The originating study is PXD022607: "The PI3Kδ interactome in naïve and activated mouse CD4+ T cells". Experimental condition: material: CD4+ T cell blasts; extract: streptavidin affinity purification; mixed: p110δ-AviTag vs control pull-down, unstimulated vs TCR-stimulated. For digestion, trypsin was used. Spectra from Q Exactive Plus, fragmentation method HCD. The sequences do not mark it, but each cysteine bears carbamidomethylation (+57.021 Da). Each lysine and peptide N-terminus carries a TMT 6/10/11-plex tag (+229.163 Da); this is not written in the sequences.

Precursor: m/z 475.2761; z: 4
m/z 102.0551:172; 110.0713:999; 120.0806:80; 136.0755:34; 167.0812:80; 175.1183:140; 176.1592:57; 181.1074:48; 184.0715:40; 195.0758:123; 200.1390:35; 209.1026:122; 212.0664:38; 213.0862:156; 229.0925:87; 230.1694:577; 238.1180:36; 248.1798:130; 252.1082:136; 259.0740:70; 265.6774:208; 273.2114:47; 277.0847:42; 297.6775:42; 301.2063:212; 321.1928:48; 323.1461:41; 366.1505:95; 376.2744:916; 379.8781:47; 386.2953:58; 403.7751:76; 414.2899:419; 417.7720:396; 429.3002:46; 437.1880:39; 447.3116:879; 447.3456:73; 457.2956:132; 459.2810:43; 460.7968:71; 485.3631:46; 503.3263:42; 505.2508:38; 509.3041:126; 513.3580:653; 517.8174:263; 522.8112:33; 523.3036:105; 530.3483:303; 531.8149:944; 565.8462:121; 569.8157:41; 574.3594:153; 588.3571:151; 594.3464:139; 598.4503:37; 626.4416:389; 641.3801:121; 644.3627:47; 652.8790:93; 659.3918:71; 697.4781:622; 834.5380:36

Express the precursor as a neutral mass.
The expression (m/z − 1.00728) × 4 evaluates to 1897.075 Da.

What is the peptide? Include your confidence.
ALVIAHNNIEM(+15.99)AK
Estimated probability: 99%

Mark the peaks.
102.0551 is E immonium, 110.0713 is H immonium, 181.1074 is internal-AH-CO, 209.1026 is internal-AH, 229.0925 is internal-NN, 230.1694 is tag ion, 252.1082 is internal-HN, 259.0740 is internal-EM(+15.99)-H2O, 265.6774 is y3-CH4SO^2, 273.2114 is a1, 277.0847 is internal-EM(+15.99), 297.6775 is y3^2, 301.2063 is b1, 323.1461 is internal-AHN, 366.1505 is internal-HNN, 376.2744 is y1, 386.2953 is a2, 414.2899 is b2, 417.7720 is b6^2, 429.3002 is y2-H2O, 437.1880 is internal-AHNN, 447.3116 is y2, 459.2810 is p-CH4SO^4, 485.3631 is a3, 513.3580 is b3, 522.8112 is b8-H2O^2, 523.3036 is b8-NH3^2, 530.3483 is y3-CH4SO, 531.8149 is b8^2, 588.3571 is b9^2, 594.3464 is y3, 598.4503 is a4, 626.4416 is b4, 644.3627 is b10-NH3^2, 652.8790 is b10^2, 659.3918 is y4-CH4SO, 697.4781 is b5, 834.5380 is b6

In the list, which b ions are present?
b1, b2, b3, b4, b5, b6, b8, b9 and b10.

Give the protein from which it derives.
E3 ubiquitin-protein ligase CBL (Cbl, P22682), residues 884 to 896.